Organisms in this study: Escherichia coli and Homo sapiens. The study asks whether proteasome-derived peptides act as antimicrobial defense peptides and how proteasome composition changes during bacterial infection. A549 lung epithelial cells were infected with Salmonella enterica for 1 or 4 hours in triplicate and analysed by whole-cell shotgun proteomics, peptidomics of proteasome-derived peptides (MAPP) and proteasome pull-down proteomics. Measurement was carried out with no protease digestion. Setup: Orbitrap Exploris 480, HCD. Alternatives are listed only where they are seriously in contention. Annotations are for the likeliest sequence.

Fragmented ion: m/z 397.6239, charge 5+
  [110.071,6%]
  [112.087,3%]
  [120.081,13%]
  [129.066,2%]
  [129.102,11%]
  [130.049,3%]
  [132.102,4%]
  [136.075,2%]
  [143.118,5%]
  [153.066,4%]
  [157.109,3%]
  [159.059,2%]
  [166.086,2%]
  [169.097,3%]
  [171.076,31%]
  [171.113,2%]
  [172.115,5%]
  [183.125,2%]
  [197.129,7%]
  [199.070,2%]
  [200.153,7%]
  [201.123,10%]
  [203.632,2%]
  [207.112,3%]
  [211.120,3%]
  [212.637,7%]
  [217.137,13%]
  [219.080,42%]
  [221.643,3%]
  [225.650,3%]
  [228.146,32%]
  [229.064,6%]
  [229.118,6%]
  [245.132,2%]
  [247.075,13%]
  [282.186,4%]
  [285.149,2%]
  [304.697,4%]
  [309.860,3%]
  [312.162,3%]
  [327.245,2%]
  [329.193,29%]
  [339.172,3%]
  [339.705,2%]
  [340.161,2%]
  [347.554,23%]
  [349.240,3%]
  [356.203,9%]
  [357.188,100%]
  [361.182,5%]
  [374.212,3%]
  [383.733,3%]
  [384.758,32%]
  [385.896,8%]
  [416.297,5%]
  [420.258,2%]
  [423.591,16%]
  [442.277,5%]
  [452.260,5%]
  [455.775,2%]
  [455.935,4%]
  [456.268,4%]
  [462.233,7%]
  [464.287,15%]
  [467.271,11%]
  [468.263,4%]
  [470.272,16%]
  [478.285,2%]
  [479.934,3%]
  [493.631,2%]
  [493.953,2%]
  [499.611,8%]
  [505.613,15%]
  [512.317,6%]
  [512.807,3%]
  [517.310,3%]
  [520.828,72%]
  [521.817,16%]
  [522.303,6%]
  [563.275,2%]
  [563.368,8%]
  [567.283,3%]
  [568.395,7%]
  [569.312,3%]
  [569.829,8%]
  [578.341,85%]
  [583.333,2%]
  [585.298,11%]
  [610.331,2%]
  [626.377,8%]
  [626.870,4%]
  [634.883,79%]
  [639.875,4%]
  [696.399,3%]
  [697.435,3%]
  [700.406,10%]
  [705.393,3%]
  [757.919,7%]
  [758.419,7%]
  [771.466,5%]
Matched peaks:
m/z 110.071: immonium H
m/z 112.087: immonium R-NH3
m/z 120.081: immonium F
m/z 132.102: y1
m/z 200.153: a2
m/z 201.123: internal ID-CO
m/z 211.120: b2-NH3
m/z 217.137: internal ML-CO
m/z 219.080: internal DM-CO
m/z 228.146: b2
m/z 229.118: internal ID
m/z 245.132: internal ML
m/z 247.075: internal DM
m/z 282.186: y4++
m/z 309.860: y7+++
m/z 329.193: a3
m/z 340.161: b3-NH3
m/z 347.554: y8+++
m/z 357.188: b3
m/z 385.896: y9+++
m/z 416.297: y3
m/z 423.591: y10+++
m/z 442.277: a4
m/z 452.260: b4-H2O
m/z 455.775: y7-NH3++
m/z 464.287: y7++
m/z 467.271: y11+++
m/z 470.272: b4
m/z 478.285: internal IRAH
m/z 505.613: y12+++
m/z 512.317: y8-NH3++
m/z 520.828: y8++
m/z 563.368: y4
m/z 567.283: b5-H2O
m/z 569.829: y9-NH3++
m/z 578.341: y9++
m/z 585.298: b5
m/z 634.883: y10++
m/z 700.406: y11++
m/z 757.919: y12++
m/z 758.419: y12++ isotope
m/z 771.466: y6
Candidate: RAEIDMLDIRAHFKRL (firm)
Molecular formula: C87H146N28O23S
Calculated monoisotopic mass: 1983.0836 Da
Backbone bonds with an ion: 12 of 15
Species: Homo sapiens